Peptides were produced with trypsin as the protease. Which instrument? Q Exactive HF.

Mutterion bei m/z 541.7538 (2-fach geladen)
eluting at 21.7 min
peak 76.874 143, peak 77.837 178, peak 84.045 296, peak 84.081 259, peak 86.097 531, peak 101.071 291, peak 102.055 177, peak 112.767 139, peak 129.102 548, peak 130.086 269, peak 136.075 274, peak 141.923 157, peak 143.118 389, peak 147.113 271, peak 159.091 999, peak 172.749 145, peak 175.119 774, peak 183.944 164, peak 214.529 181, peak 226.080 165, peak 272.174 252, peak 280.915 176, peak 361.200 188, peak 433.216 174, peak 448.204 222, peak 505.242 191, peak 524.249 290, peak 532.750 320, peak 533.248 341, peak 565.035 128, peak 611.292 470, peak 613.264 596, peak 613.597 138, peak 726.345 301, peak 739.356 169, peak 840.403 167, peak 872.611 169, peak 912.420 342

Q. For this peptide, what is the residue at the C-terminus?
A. R, arginine.

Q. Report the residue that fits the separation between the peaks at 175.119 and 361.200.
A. It works out to 186.081, which fits tryptophan (W) (residue mass 186.079).

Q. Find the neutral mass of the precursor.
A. 1081.493 Da, which is the difference m/z − 1.00728 multiplied by 2.

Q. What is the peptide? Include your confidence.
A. QNTQSYWR [almost certain, 99%]

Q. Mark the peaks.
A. immonium Q-NH3 at 84.05, a1 at 101.07, immonium Y at 136.08, immonium W at 159.09, y1 at 175.12, b2-NH3 at 226.08, y2 at 361.20, parent-H2O^2 at 532.75, parent-NH3^2 at 533.25, y4 at 611.29, y5 at 739.36, y6 at 840.40

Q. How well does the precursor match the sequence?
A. Theoretical m/z 541.7543; mass error -1.0 ppm.

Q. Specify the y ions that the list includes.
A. y1, y2, y4, y5 and y6.